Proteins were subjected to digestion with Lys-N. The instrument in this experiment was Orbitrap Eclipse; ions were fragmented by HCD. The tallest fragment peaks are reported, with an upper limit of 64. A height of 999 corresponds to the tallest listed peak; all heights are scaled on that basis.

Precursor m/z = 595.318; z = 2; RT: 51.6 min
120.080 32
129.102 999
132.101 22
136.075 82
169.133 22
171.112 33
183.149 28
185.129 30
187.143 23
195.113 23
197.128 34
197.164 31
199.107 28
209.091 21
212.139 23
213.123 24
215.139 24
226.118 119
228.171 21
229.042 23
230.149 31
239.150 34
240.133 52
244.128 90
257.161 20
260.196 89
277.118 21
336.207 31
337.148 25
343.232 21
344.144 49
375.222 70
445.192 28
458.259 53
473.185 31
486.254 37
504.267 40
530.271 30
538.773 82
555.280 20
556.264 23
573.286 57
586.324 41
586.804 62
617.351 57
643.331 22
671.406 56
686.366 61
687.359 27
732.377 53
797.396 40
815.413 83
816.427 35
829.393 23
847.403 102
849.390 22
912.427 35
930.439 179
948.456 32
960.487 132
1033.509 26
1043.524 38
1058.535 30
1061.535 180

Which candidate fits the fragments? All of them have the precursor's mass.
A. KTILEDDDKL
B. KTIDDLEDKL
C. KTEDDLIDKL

Selected: B, KTIDDLEDKL.

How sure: 99%
Identified fragments:
132.10: y1
187.14: internal TI-28
197.13: internal TI-18
212.14: b2-18
213.12: b2-17
215.14: internal TI
230.15: b2
244.13: internal DK
260.20: y2
343.23: b3
344.14: internal IDD
375.22: y3
445.19: internal TIDD
458.26: b4
473.19: internal DDLE
486.25: y4-18
504.27: y4
555.28: b5-18
556.26: b5-17
573.29: b5
586.80: precursor-17^2+
617.35: y5
686.37: b6
732.38: y6
797.40: b7-18
815.41: b7
829.39: y7-18
847.40: y7
912.43: b8-18
930.44: b8
960.49: y8
1043.52: y9-18
1058.54: b9
1061.54: y9